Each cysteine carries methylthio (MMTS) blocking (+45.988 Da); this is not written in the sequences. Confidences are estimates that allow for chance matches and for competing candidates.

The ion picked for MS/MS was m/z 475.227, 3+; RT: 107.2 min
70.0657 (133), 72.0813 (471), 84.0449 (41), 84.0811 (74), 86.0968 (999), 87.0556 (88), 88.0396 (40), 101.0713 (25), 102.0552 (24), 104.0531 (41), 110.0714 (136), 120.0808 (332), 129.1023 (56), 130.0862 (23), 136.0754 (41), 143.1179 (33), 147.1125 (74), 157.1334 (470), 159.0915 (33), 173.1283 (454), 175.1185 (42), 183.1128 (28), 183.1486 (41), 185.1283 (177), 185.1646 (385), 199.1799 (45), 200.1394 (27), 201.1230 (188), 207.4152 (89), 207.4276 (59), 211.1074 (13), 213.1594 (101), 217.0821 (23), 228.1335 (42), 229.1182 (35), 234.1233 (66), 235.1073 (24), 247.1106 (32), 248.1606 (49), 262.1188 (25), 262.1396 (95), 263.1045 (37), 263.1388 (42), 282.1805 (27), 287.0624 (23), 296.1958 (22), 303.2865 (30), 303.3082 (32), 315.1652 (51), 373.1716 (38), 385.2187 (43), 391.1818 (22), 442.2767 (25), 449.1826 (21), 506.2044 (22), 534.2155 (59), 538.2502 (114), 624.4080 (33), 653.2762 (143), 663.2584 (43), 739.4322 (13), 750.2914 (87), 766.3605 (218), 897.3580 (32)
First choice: VLSLNFSECHTK
ID confidence: high, 99%
Runners-up: none in contention
Formula: C61H98N16O19S2 | Theoretical neutral mass: 1422.6636 Da | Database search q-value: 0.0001 | Measured neutral mass: 1422.659 Da
Identified fragments: 72.0813 -> immonium V, 84.0449 -> immonium E-H2O, 84.0811 -> immonium K-NH3, 86.0968 -> immonium L/I, 87.0556 -> immonium N, 102.0552 -> immonium E, 110.0714 -> immonium H, 120.0808 -> immonium F, 129.1023 -> y_1-H2O, 130.0862 -> y_1-NH3, 147.1125 -> y_1, 173.1283 -> internal LS-CO, 183.1128 -> internal LS-H2O, 185.1646 -> a_2, 200.1394 -> internal LN-CO, 201.1230 -> internal LS, 213.1594 -> b_2, 217.0821 -> internal SE, 228.1335 -> internal LN, 234.1233 -> internal NF-CO, 235.1073 -> internal FS, 248.1606 -> y_2, 262.1188 -> internal NF, 282.1805 -> b_3-H2O, 287.0624 -> internal CH, 315.1652 -> internal SLN, 385.2187 -> y_3, 449.1826 -> y_7^2, 506.2044 -> y_8^2, 534.2155 -> y_4, 663.2584 -> y_5, 750.2914 -> y_6, 897.3580 -> y_7

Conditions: This sample is of Mus musculus origin. Sample details: strain: TSGFP trophoblast stem cell line; material: trophoblast stem cells; genotype: Tbl1x-3xFlag overexpression; treatment: PD0325901; dose: 3 µM; extract: anti-FLAG co-immunoprecipitation of nuclear extract, on-bead digest; method: Q Exactive HF. The protease here was trypsin. Spectra were acquired by HCD fragmentation.